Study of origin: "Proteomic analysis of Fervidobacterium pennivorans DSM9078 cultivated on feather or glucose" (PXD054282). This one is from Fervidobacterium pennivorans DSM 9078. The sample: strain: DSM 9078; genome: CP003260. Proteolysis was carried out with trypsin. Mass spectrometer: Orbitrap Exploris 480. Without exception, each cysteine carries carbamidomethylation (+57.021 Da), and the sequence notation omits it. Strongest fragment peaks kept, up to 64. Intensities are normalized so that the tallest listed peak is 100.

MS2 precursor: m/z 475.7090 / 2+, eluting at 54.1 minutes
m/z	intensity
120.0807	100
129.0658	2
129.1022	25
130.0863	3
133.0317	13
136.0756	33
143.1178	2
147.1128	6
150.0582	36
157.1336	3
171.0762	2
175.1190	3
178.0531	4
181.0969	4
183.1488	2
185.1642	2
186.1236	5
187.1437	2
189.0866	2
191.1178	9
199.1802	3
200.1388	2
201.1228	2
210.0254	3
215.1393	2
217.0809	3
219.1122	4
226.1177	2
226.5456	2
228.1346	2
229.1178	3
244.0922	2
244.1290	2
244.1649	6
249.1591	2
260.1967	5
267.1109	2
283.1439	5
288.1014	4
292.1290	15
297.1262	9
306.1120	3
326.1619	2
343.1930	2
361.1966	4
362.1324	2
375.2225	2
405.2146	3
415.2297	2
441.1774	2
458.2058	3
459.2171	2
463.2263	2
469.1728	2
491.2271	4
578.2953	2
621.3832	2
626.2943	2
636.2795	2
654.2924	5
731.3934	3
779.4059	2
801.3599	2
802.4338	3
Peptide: GKSSMYFM, 90%
PTMs: none
Calculated mass: 949.4038 Da
Error: -0.3 ppm
Bond coverage: 4 of 7
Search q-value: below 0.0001
Organism: Fervidobacterium pennivorans
Assignments: 120.0807 is F immonium, 136.0756 is Y immonium, 150.0582 is y1, 186.1236 is b2, 288.1014 is internal SSM-H2O, 297.1262 is y2, 306.1120 is internal SSM, 469.1728 is internal SSMY, 491.2271 is b5, 626.2943 is a6, 636.2795 is b6-H2O, 654.2924 is b6, 801.3599 is b7